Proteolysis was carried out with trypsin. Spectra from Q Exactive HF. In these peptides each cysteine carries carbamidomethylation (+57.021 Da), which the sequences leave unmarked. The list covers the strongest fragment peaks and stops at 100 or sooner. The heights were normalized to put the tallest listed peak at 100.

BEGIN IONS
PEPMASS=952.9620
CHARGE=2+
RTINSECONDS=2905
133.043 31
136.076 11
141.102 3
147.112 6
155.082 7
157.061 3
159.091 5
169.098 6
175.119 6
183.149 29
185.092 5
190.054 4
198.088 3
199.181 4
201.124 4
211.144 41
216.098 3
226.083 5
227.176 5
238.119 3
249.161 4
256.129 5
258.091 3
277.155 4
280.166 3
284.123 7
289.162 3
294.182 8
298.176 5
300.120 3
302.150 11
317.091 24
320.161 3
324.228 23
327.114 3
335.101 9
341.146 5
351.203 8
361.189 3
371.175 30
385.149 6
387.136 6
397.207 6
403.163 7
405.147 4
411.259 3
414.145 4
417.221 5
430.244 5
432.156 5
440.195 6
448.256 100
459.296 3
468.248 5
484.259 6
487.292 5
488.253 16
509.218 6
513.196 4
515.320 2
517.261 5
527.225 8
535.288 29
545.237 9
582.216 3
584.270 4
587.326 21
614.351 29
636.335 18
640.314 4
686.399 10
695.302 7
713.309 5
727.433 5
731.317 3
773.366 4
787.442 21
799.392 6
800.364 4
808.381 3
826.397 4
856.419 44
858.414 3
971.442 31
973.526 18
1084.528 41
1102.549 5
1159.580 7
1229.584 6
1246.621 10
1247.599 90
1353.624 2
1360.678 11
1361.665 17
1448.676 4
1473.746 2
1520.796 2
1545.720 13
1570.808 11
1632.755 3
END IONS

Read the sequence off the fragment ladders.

With m/z 952.9620 and charge 2+, the precursor has a neutral mass of 1903.909 Da.

y series from the C-terminal end, starting value H2O + H+ (19.018):
y1 147.112: +128.094 = K
y2 294.182: +147.070 = F
y3 351.203: +57.021 = G
y4 448.256: +97.053 = P
y5 535.288: +87.032 = S
y6 636.335: +101.047 = T
y7 799.392: +163.057 = Y
y8 856.419: +57.027 = G
y9 971.442: +115.023 = D
y10 1084.528: +113.086 = L/I
y11 1247.599: +163.071 = Y
y12 1360.678: +113.079 = L/I
y13 1473.746: +113.068 = L/I
y14 1570.808: +97.062 = P
MH+ exceeds the last y ion by 334.11, corresponding to a gap, not read here

b-ion series, N-terminus onward, starting at 1.007 (a proton):
b? 335.101: +334.094 = a gap, not read here
b? 432.156: +97.055 = P
b? 545.237: +113.081 = L/I

Result: <334.094>PLLYLDGYTSPGFK, incomplete where a mass is shown. Mass does not tell L from I, so L stands for either.

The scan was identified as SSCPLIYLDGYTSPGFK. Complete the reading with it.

334.094: SSC[Carbamidomethyl], 334.095 by calculation
Whole peptide: calculated 1903.903 Da, measured 1903.909.

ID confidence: 0.99
Ions assigned:
- 147.112: y1
- 294.182: y2
- 351.203: y3
- 448.256: y4
- 535.288: y5
- 636.335: y6
- 799.392: y7
- 856.419: y8
- 971.442: y9
- 1084.528: y10
- 1247.599: y11
- 1360.678: y12
- 1473.746: y13
- 1570.808: y14
- 335.101: b3
- 432.156: b4
- 545.237: b5
- 277.155: y2-NH3
- 430.244: y4-H2O
- 1229.584: y11-H2O
- 157.061: b2-H2O
- 317.091: b3-H2O
- 414.145: b4-H2O
- 527.225: b5-H2O
- 640.314: b6-H2O
- 155.082: internal PG
- 183.149: internal PL-CO
- 185.092: internal SP
- 199.181: internal LI-CO
- 211.144: internal PL
- 227.176: internal LI
- 258.091: internal CP
- 302.150: internal PGF
- 324.228: internal PLI
- 371.175: internal CPL
- 484.259: internal CPLI
- 487.292: internal PLIY
- 133.043: imm(C(cam))
- 136.076: imm(Y)